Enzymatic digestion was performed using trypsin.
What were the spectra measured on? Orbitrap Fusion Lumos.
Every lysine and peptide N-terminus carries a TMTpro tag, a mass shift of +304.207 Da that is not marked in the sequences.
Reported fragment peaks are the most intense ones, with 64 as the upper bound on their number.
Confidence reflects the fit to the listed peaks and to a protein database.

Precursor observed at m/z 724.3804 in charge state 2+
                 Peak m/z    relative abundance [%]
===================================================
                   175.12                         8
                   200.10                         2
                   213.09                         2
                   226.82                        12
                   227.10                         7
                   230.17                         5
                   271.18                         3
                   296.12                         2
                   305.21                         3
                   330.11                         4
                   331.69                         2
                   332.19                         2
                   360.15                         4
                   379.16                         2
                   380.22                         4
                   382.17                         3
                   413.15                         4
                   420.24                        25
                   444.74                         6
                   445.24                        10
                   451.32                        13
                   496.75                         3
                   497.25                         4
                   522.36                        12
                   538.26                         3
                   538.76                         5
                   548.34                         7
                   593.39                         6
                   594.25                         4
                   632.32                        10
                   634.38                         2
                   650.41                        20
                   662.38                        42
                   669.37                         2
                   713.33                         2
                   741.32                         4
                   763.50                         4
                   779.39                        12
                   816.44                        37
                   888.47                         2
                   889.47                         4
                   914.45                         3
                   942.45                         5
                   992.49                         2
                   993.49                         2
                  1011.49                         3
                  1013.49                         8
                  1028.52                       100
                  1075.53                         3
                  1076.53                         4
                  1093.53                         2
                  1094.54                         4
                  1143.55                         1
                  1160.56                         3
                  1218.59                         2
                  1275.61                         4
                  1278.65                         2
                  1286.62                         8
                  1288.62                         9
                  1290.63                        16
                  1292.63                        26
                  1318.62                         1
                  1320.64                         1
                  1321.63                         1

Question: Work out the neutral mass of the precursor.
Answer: Evaluating 2 × (m/z − 1.00728) gives 1446.746 Da.

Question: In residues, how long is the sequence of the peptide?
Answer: It has 9 residues.

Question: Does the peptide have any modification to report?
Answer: Negative.

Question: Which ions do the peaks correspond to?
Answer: 1028.52: y8, 816.44: y6, 420.24: b1, 779.39: b4, 632.32: b3, 1013.49: b6, 175.12: y1, 942.45: b5, 360.15: internal-PDF, 741.32: internal-PDFYAF, 594.25: internal-PDFYA, 1160.56: b7, 382.17: internal-FYA, 305.21: intact tag, 914.45: a5, 1011.49: y8-17, 271.18: y2-17, 332.19: internal-AFI, 669.37: y5, 213.09: internal-PD

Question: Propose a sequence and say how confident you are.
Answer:
#1 DPDFYAFIR (prob. 0.99)

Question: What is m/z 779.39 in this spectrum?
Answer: m/z 779.39 is b4: the first 4 residues (DPDF), charge 1+.

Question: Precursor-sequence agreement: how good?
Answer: The deviation from the calculated m/z of 724.3807 is -0.4 ppm.

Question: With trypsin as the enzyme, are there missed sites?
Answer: No site was missed.

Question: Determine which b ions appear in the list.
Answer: b1, b3, b4, b5, b6 and b7.